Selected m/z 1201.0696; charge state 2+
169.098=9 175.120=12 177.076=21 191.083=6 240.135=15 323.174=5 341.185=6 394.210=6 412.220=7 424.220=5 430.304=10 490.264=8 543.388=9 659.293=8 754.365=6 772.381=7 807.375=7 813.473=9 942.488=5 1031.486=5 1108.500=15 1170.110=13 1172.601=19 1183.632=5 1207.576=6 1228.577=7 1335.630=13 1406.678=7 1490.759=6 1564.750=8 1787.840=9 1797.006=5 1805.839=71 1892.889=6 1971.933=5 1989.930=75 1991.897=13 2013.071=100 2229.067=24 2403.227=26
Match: TAPAAPSPGSGTAGAVTAEAMDVTDR (99%)
Mods: none | Chemical formula: C98H161N29O39S | Monoisotopic mass: 2400.1227 Da | Intensity explained: 54% | From protein: 2,3-dihydro-2,3-dihydroxybenzoate dehydrogenase (dhbA, A0ABY3YWM0) | Position in protein: 47-72 | Observed mass: 2400.125 Da
Annotated peaks: 169.098 -> int. AP | 175.120 -> y1 | 240.135 -> int. APA | 323.174 -> b4-H2O | 341.185 -> b4 | 394.210 -> b5-H2O | 412.220 -> b5 | 424.220 -> int. PAAPS | 490.264 -> y4 | 754.365 -> y15^2 | 807.375 -> y7 | 1108.500 -> y10 | 1207.576 -> y11 | 1335.630 -> y13 | 1406.678 -> y14 | 1564.750 -> y16 | 1787.840 -> y19-H2O | 1805.839 -> y19 | 1892.889 -> y20 | 1971.933 -> y21-H2O | 1989.930 -> y21 | 2229.067 -> y24

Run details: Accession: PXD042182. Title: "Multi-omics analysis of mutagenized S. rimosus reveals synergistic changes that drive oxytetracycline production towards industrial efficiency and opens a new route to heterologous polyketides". organism=Streptomyces rimosus subsp. rimosus. Experimental condition: material: cells. Enzymatic digestion was performed using trypsin. Spectrometer: Q Exactive HF. The peak lists were processed by MaxQuant, which moves fragments of known charge to their 1+ m/z.